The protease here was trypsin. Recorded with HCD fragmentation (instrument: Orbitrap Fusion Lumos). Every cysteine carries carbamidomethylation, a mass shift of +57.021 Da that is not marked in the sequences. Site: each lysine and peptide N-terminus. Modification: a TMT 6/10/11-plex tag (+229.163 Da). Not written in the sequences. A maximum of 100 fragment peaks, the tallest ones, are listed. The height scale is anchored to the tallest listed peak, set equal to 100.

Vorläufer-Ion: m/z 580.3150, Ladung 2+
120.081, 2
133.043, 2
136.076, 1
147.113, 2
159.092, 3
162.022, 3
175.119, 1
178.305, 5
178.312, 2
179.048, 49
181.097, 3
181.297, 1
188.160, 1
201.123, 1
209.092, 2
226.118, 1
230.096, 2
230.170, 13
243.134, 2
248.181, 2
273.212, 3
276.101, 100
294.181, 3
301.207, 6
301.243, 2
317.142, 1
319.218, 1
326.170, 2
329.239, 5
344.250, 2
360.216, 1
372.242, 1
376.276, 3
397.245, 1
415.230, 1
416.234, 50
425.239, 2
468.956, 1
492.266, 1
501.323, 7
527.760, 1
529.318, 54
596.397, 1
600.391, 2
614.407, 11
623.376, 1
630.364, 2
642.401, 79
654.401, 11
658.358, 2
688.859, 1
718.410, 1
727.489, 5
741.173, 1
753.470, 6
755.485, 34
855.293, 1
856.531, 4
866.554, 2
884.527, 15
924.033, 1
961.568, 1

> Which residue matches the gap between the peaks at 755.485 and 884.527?
Subtraction gives 129.042, which matches the residue mass of glutamate (E) (129.043).

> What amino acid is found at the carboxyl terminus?
Cysteine (C)

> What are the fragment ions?
133.043: immonium C(cam)
179.048: y1
230.170: intact tag
243.134: int LE
273.212: a1
276.101: y2
301.207: b1
416.234: b2
501.323: a3
529.318: b3
614.407: a4
642.401: b4
727.489: a5
755.485: b5
856.531: a6
884.527: b6

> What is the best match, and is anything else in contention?
ADLLLEPC
Assignment confidence: almost certain
Other contenders: none found